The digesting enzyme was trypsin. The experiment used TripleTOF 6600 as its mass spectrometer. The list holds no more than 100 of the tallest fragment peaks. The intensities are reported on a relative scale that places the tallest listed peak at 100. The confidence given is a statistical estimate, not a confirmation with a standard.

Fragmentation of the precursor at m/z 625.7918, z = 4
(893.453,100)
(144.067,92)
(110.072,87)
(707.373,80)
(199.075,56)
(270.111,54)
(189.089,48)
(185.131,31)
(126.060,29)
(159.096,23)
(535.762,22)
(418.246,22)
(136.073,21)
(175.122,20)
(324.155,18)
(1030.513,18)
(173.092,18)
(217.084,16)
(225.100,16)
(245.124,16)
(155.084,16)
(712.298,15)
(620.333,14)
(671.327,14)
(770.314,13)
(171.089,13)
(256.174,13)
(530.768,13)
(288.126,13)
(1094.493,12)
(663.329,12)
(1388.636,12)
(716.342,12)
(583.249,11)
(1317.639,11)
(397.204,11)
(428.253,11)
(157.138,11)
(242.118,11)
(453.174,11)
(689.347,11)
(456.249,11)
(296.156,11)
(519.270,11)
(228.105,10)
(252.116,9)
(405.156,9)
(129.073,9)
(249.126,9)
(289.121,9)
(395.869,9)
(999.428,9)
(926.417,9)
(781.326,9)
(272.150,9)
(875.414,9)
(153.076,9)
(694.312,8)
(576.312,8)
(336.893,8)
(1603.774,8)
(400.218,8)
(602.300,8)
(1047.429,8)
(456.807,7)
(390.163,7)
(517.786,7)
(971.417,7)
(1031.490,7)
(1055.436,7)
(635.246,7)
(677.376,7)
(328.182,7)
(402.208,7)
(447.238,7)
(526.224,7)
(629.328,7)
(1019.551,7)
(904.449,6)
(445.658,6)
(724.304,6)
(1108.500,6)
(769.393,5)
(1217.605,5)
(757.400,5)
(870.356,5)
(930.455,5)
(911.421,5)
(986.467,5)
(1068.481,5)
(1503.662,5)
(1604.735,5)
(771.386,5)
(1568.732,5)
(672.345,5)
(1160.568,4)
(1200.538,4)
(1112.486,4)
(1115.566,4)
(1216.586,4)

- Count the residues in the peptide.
  Residue count: 24.

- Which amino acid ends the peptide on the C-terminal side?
  Arginine [R].

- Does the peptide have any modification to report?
  No modifications to list.

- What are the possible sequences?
  DTAAIAESHTDATGEHWSTTGVSR, 0.99

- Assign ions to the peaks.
  110.07 [imm H]; 155.08 [int. TA-H2O]; 173.09 [int. TA]; 175.12 [y1]; 185.13 [int. AI]; 189.09 [a2]; 199.08 [b2-H2O]; 217.08 [b2]; 225.10 [int. SH]; 245.12 [y2-NH3]; 270.11 [b3-H2O]; 288.13 [b3]; 418.25 [y4]; 447.24 [y8(2+)]; 583.25 [b12-H2O(2+)]; 620.33 [y6]; 689.35 [y7-H2O]; 707.37 [y7]; 893.45 [y8]; 1030.51 [y9]; 1094.49 [b11-H2O]; 1112.49 [b11]; 1216.59 [y11]; 1317.64 [y12]; 1388.64 [y13]; 1503.66 [y14]; 1604.74 [y15]

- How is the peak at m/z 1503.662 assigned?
  Ion y14 is the peak at m/z 1503.662: the last 14 residues (DATGEHWSTTGVSR), charge 1+.

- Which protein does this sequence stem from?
  Cytochrome bc1 complex Rieske iron-sulfur subunit (qcrA, Q79VE8), residues 224 to 247.

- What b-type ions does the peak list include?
  b2, b3 and b11.